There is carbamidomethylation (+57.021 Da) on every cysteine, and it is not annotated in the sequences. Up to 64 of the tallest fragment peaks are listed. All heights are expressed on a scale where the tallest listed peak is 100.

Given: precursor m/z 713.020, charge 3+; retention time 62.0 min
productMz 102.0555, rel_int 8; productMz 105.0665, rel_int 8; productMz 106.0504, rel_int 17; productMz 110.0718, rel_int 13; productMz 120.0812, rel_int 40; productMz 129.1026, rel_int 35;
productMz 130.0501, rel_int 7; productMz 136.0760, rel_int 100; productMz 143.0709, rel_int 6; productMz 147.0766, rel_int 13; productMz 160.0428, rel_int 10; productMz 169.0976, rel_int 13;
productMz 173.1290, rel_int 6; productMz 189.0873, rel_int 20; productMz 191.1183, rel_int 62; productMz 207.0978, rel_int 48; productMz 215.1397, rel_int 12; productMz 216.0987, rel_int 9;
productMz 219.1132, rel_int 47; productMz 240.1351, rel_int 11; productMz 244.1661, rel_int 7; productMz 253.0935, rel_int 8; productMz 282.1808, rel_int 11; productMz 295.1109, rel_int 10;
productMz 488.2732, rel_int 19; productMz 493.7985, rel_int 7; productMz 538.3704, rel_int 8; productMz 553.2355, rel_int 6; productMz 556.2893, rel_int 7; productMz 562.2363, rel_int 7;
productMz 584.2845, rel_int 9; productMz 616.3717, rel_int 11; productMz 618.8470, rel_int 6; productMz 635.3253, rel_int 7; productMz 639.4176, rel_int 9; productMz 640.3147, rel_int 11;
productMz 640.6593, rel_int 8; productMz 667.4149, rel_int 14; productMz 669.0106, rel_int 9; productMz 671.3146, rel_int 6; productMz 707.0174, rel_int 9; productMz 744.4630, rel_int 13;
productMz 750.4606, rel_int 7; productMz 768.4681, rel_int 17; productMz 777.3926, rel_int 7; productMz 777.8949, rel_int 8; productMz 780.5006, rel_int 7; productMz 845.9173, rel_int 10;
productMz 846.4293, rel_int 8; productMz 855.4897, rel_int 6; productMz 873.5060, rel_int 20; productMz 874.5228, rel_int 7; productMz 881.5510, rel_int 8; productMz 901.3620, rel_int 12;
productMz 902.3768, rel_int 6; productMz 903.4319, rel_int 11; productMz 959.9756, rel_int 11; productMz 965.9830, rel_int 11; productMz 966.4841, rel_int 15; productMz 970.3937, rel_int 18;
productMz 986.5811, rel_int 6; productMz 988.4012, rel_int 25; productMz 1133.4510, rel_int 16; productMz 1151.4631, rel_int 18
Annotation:
mz,ion
106.0504,y_1 +S
207.0978,y_2 +T
488.2732,y_5 +PAL
616.3717,y_6 +K
744.4630,y_7 +K
873.5060,y_8 +E
986.5811,y_9 +I
493.7985,y_9^2
618.8470,y_11^2 +SY
777.3926,y_14^2 +SDD
845.9173,y_15^2 +H
903.4319,y_16^2 +D
959.9756,y_17^2 +L
640.3147,y_17^3
219.1132,b_2 +AF
584.2845,b_5 +LDH
671.3146,b_6 +S
901.3620,b_8 +DD
988.4012,b_9 +S
1151.4631,b_10 +Y
965.9830,b_17^2
189.0873,y_2-H2O
855.4897,y_8-H2O
970.3937,b_9-H2O
1133.4510,b_10-H2O
191.1183,a_2
556.2893,a_5
707.0174,prec-H2O^3
169.0976,int. PA
215.1397,int. LT
253.0935,int. DH
282.1808,int. PAL
102.0555,imm. E
110.0718,imm. H
120.0812,imm. F
136.0760,imm. Y
777.8949,y_14^2 13C
966.4841,b_17^2 13C
Top candidate: AFLDHSDDSYIEKKPALTS, 99%
PTMs: none
Intensity explained: 73%
Bonds covered: 14 of 18
Observed mass: 2136.038 Da

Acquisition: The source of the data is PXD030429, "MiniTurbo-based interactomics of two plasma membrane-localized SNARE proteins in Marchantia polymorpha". The sample is from Marchantia polymorpha. Streptavidin or Myc-Trap pulldown, on-bead trypsin digestion, stage-tip desalting; nanoLC C18 (EASY-nLC) coupled to Q Exactive (Plus), DDA Top10/Top15 HCD. Peptides were generated by digestion with trypsin. Fragmentation by HCD; spectra measured on Q Exactive.